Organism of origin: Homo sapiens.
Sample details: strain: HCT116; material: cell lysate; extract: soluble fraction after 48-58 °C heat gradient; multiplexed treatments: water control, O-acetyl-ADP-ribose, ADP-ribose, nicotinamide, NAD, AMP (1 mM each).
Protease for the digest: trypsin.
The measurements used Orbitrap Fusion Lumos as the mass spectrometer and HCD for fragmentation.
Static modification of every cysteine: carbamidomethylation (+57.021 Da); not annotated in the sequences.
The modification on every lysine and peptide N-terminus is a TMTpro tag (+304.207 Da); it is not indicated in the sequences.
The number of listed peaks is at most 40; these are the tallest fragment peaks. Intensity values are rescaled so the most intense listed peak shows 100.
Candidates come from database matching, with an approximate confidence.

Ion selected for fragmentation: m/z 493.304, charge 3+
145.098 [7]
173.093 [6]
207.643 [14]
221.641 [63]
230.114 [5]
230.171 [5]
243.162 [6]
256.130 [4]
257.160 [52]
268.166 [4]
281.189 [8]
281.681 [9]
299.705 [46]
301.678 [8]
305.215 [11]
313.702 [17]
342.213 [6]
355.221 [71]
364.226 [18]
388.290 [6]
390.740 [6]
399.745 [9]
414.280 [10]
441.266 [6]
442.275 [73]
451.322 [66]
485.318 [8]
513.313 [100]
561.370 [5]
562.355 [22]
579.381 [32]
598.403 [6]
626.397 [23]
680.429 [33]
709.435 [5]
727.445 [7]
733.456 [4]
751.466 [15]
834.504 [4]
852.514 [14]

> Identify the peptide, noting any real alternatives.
{"HAITATQK": "confident, 99%"}

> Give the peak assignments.
513.313 b2
442.275 b1
355.221 b4-H2O++
451.322 y1
221.641 b1++
257.160 b2++
680.429 y3
579.381 y2
626.397 b3
562.355 y2-NH3
364.226 b4++
313.702 b3++
751.466 y4
852.514 y5
305.215 cleaved tag
414.280 a1
399.745 b5++
281.681 y2-NH3++
485.318 a2
145.098 TA-CO internal
727.445 b4
441.266 b6-H2O++
173.093 TA internal
598.403 a3
390.740 b5-H2O++
709.435 b4-H2O
230.114 TQ internal
561.370 y2-H2O
834.504 y5-H2O
733.456 y4-H2O

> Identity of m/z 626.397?
The ion observed at m/z 626.397 is b3. It represents the first 3 residues (HAI), charge 1+.

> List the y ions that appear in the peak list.
y1, y2, y3, y4 and y5.

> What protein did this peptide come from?
Glyceraldehyde-3-phosphate dehydrogenase (GAPDH, P04406), residues 179 to 186.

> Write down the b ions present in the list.
b1, b2, b3, b4 and b5.